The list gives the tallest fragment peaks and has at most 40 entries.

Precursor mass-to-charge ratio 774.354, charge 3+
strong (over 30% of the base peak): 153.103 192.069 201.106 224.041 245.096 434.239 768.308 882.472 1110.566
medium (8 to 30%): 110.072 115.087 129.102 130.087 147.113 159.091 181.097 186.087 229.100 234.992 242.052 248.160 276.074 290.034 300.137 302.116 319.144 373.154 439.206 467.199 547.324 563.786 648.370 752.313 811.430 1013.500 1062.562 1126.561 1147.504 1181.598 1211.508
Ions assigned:
y1 +K: 147.113
y2 +T: 248.160
y3 +W: 434.239
y4 +L: 547.324
y5 +T: 648.370
y6 +Y: 811.430
y7 +A: 882.472
y8 +M: 1013.500
y9 +P: 1110.566
y10 +A: 1181.598
b2 +AN: 186.087
b5 +SGH: 467.199
b8 +PGM[Oxidation]: 768.308
y1-H2O: 129.102
y1-NH3: 130.087
a5: 439.206
internal PM-CO: 201.106
internal PM: 229.100
internal M[Oxidation]P: 245.096
internal APM: 300.137
internal PGM[Oxidation]: 302.116
internal PM[Oxidation]GA: 373.154
immonium H: 110.072
immonium W: 159.091
Leading candidate: ANSGHPGM[Oxidation]PM[Oxidation]GAAPMAYTLWTK
Probability: 0.98
Modifications: oxidation on M8 and oxidation on M10
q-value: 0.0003
Source protein: Transketolase (tkt, P45694)
Protein's organism: Bacillus subtilis
Stretches of unproven order: A1-N2, S3-H5, P6-M8, P9-A12

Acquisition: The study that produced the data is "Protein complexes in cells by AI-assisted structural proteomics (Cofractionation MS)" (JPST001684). The origin of the sample is Bacillus subtilis subsp. subtilis str. 168. Sample conditions: strain: 168. Protease: trypsin. Analysis was carried out on Q Exactive.